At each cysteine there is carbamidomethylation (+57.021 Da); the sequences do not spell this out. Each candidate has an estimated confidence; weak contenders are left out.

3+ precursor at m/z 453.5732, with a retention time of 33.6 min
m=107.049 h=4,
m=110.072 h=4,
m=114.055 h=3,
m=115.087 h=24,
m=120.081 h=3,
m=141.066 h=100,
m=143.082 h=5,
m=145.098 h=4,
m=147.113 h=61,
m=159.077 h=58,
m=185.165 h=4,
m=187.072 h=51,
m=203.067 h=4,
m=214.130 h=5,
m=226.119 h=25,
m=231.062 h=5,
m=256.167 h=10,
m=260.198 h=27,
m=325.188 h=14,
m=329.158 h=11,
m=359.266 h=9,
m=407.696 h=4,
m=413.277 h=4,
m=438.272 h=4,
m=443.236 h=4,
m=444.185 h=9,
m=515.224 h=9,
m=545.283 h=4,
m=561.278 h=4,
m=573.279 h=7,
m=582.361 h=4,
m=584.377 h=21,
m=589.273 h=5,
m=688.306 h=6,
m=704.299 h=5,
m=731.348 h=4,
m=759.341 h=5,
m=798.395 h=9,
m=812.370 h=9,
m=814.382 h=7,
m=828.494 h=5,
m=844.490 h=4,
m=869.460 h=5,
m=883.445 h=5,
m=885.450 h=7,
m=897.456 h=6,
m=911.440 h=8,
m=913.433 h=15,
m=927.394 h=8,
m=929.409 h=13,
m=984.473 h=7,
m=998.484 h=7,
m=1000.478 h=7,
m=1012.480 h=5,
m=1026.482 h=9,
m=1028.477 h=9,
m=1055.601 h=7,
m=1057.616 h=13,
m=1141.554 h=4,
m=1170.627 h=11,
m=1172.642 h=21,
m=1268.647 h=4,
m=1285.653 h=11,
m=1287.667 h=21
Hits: {"ADDGRP[Oxidation]FPQVIK": "40%", "ADDGRPFP[Oxidation]QVIK": "35%"}
Measured neutral mass: 1357.698 Da
Identified fragments for the first candidate: y1 at 147.113, y2 at 260.198, y3 at 359.266, y5 at 584.377, y7 at 844.490, y9 at 1057.616, y10 at 1172.642, y11 at 1287.667, b2 at 187.072, b5 at 515.224, a2 at 159.077, internal PQV at 325.188, internal DGR at 329.158, internal PQVI at 438.272, internal DDGR at 444.185, immonium F at 120.081

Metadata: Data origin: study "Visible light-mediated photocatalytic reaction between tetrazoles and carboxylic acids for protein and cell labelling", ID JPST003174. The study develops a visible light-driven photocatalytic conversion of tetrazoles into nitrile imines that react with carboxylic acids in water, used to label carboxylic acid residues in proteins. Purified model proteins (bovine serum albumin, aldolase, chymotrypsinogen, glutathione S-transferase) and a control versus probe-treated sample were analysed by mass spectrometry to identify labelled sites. Experimental condition: material: aldolase protein. Protein digestion was performed with trypsin. Frag. method: HCD.